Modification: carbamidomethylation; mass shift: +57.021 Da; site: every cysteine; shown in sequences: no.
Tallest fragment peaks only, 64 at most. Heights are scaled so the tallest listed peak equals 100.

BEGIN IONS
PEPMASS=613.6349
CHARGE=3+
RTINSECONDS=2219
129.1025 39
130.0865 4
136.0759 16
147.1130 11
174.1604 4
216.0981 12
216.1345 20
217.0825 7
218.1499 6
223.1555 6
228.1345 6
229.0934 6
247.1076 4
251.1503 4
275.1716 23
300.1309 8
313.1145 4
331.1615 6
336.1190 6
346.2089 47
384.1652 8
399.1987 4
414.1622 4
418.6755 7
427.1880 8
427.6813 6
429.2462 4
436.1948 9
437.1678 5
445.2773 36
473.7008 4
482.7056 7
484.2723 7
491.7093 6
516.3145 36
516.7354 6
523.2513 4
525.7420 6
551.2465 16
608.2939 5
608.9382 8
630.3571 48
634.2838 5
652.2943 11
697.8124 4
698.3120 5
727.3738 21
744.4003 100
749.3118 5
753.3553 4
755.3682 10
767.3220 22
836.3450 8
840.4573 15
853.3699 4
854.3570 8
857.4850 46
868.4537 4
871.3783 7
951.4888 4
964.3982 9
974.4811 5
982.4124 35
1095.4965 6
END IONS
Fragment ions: y1-H2O at 129.1025; y1-NH3 at 130.0865; imm Y at 136.0759; y1 at 147.1130; int SQ at 216.0981; b2 at 216.1345; int TD at 217.0825; y2 at 218.1499; int LN at 228.1345; int NN at 229.0934; y3 at 275.1716; int NNA at 300.1309; b3 at 331.1615; int DGY at 336.1190; y4 at 346.2089; b7 2+ at 384.1652; int NNAV at 399.1987; b8-H2O 2+ at 418.6755; b8 2+ at 427.6813; y9 2+ at 429.2462; int DGYT at 437.1678; y5 at 445.2773; b9-H2O 2+ at 482.7056; b9 2+ at 491.7093; y6 at 516.3145; a5 at 523.2513; b5 at 551.2465; y7 at 630.3571; b6-H2O at 634.2838; b6 at 652.2943; b13 2+ at 697.8124; b13 2+ isotope at 698.3120; y8-NH3 at 727.3738; y8 at 744.4003; b7-H2O at 749.3118; b7 at 767.3220; b8-H2O at 836.3450; y9-NH3 at 840.4573; b8 at 854.3570; y9 at 857.4850; b9-H2O at 964.3982; b9 at 982.4124; b10 at 1095.4965
Peptide call: SKDGYTDSQLNNAVAGAK
Confidence: 99%
Also possible: none in contention
Formula: C76H123N23O30 | Precursor mass error: +1.2 ppm | Matched intensity: 86% | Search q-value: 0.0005 | Measured neutral mass: 1837.883 Da | Residues the ladder does not order: S1-K2, G4-Y5

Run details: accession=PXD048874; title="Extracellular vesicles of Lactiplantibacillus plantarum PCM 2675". Conditions of this sample: organism: Lactiplantibacillus plantarum; strain: PCM 2675; material: extracellular vesicles; medium: MRS agar. Protein cleavage by trypsin. Measured on Q Exactive HF.